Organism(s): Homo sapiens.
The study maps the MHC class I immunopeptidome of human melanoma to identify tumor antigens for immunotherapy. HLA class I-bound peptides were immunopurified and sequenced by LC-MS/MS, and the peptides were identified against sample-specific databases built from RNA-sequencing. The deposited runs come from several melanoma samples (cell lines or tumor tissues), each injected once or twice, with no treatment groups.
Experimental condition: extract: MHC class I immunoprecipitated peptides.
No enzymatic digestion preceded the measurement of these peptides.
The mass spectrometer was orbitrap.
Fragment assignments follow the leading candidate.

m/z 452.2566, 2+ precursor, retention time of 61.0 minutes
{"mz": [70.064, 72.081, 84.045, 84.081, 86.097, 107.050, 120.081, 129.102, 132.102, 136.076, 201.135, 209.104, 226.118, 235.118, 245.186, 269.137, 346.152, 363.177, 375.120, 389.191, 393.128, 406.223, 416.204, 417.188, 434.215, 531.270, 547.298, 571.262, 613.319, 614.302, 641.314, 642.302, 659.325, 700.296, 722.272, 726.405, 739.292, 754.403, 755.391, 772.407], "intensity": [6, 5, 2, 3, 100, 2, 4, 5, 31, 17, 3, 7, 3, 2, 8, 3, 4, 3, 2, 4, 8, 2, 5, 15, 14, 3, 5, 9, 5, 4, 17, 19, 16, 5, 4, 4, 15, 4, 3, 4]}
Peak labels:
mz,ion
132.102,y1
245.186,y2
226.118,b2
363.177,b3
434.215,b4
531.270,b5
659.325,b7
772.407,b8
346.152,b3-17
416.204,b4-18
417.188,b4-17
571.262,b6-17
641.314,b7-18
642.302,b7-17
754.403,b8-18
755.391,b8-17
406.223,a4
209.104,int HA
235.118,int PH
70.064,immonium P
84.045,immonium Q-17
86.097,immonium L/I
Peptide call: QPHAPGALL, 0.99
Modifications: none
Chemical formula: C41H66N12O11
Monoisotopic mass: 902.4974 Da
Mass error: +1.4 ppm
Intensity explained: 74%
Cleavages seen: 6 of 8
Protein's organism: Homo sapiens
Observed mass: 902.499 Da
Stretches of unproven order: Q1-P2, G6-A7